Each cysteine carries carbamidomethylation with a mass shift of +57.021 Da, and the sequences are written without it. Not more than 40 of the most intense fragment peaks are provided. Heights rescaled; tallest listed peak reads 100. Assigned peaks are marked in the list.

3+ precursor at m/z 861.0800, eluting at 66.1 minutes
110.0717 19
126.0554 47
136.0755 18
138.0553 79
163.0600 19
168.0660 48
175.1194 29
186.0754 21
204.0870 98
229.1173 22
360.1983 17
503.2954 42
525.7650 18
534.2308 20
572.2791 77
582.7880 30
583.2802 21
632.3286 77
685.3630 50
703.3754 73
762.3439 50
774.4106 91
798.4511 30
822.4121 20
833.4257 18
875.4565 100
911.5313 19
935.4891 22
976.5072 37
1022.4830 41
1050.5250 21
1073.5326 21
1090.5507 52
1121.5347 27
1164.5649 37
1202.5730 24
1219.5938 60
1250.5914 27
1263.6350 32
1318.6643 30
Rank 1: no peptide assigned

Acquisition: Organisms in this study: Homo sapiens and Mus musculus. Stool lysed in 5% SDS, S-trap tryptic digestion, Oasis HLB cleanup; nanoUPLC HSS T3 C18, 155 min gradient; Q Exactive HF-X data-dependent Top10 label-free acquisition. Protein cleavage by trypsin. Peptide fragmentation: HCD.